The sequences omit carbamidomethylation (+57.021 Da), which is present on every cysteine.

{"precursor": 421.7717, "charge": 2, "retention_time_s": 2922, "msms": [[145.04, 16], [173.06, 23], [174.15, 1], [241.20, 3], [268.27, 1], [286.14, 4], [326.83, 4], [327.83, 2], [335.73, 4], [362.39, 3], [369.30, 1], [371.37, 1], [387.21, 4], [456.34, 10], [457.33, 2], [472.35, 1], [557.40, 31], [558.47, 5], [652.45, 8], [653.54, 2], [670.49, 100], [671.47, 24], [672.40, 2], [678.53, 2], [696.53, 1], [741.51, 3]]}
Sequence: TALTPVLK (prob. 0.99)
Precursor mass error: +1.8 ppm
Intensity explained: 94%
Bond coverage: 5 of 7
Protein match: Pentitol phosphotransferase enzyme II, B component (sgaB, Q600R7)
Residues: 86-93
Protein's organism: Mesomycoplasma hyopneumoniae
Residues the ladder does not order: P5-L7
Peak identities: 145.04 is a2; 173.06 is b2; 286.14 is b3; 326.83 is y6-H2O^2+; 335.73 is y6^2+; 362.39 is y7-H2O^2+; 387.21 is b4; 456.34 is y4; 457.33 is y4 13C; 557.40 is y5; 558.47 is y5 13C; 652.45 is y6-H2O; 670.49 is y6; 671.47 is y6 13C; 696.53 is b7; 741.51 is y7

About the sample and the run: The study's record names Mesomycoplasma hyopneumoniae 232 and Mycoplasma feriruminatoris. Whole-proteome label-free shotgun comparison of a slow-growing mycoplasma (M. hyopneumoniae) and a fast-growing one (M. feriruminatoris) to study proteome features linked to growth rate. Cells of each species were grown in their own medium, lysed with urea or SDS buffer, with two biological replicates per condition and species. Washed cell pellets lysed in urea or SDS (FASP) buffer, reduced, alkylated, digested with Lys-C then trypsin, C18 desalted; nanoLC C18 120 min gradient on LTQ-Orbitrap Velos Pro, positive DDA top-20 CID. The sample: strain: 232; material: cells; medium: Hayflick medium without glucose with 0.5% sodium pyruvate; time: 48 h growth. The digesting enzyme was trypsin. Instrument: LTQ Orbitrap Velos (fragmentation by CID). Low-resolution MS/MS; allow 0.5 m/z on fragment masses.